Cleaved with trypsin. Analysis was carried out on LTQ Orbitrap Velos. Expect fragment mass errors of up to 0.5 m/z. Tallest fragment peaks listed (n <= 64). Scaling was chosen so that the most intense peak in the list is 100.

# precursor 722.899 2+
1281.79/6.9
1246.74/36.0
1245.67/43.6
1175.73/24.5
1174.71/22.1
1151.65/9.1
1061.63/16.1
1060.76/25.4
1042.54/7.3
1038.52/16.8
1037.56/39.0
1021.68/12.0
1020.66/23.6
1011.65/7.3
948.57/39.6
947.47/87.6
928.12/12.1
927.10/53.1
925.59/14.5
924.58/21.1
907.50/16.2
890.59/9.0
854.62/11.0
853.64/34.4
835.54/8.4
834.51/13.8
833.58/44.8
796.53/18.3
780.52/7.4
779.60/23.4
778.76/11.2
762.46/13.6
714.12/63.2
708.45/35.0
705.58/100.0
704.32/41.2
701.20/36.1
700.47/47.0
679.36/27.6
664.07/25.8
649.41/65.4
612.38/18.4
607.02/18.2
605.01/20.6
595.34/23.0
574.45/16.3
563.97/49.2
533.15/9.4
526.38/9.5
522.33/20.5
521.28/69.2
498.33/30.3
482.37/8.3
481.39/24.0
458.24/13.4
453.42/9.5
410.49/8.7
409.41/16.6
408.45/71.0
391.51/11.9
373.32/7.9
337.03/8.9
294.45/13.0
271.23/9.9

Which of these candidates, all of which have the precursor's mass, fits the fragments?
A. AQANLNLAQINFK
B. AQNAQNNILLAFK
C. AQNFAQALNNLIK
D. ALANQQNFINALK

Option A. Matching b and y ions: 16 for A, 7 for B, 3 for C and 5 for D.

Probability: 99%
Labelled peaks:
947.47  y8
408.45  y3
521.28  y4
649.41  y5
714.12  p-H2O 2+
833.58  y7
1245.67  y11
948.57  y8 isotope
1037.56  b10
1246.74  y11 isotope
498.33  b5
1060.76  y9
481.39  b5-NH3
1020.66  b10-NH3
595.34  b6-NH3
1174.71  y10
924.58  b9
522.33  y4 isotope
612.38  b6
796.53  b8
1038.52  b10 isotope
409.41  y3 isotope
907.50  b9-NH3
1061.63  y9 isotope
925.59  b9 isotope
834.51  y7 isotope
294.45  y2
1021.68  b10-NH3 isotope
271.23  b3
1151.65  b11
482.37  b5-NH3 isotope
1042.54  y9-H2O
1281.79  b12-NH3